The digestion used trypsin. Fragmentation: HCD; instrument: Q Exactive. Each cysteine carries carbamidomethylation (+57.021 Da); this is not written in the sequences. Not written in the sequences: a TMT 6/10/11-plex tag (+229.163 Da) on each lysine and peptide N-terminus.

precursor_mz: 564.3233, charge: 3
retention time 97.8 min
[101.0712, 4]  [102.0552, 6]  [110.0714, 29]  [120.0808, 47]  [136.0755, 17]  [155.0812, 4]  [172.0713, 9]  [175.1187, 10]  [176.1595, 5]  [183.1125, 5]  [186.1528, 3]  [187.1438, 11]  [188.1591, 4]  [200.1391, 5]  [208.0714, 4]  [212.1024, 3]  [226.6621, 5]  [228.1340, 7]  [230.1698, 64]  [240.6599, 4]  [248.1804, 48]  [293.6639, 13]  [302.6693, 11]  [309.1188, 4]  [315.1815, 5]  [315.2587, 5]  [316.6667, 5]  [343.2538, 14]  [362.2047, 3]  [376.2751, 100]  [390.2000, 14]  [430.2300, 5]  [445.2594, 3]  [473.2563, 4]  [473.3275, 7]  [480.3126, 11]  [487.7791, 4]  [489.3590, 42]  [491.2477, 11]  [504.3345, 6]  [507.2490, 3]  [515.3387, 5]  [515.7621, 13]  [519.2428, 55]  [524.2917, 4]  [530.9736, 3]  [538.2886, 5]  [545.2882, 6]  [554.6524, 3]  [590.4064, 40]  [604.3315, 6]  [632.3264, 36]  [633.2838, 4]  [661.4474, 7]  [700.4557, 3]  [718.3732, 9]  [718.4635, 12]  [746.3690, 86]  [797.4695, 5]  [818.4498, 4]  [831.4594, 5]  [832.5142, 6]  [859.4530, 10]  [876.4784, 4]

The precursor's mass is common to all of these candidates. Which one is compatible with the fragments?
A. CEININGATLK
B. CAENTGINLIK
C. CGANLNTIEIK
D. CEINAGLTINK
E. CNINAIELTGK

Answer: A

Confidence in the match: high
Peak assignments:
m/z 376.2751: y1
m/z 489.3590: y2
m/z 590.4064: y3
m/z 661.4474: y4
m/z 718.4635: y5
m/z 832.5142: y6
m/z 390.2000: b1
m/z 519.2428: b2
m/z 632.3264: b3
m/z 746.3690: b4
m/z 859.4530: b5
m/z 700.4557: y5-18
m/z 362.2047: a1
m/z 491.2477: a2
m/z 604.3315: a3
m/z 718.3732: a4
m/z 831.4594: a5
m/z 172.0713: int NG
m/z 200.1391: int IN-28
m/z 228.1340: int IN
m/z 102.0552: imm. E
m/z 230.1698: intact tag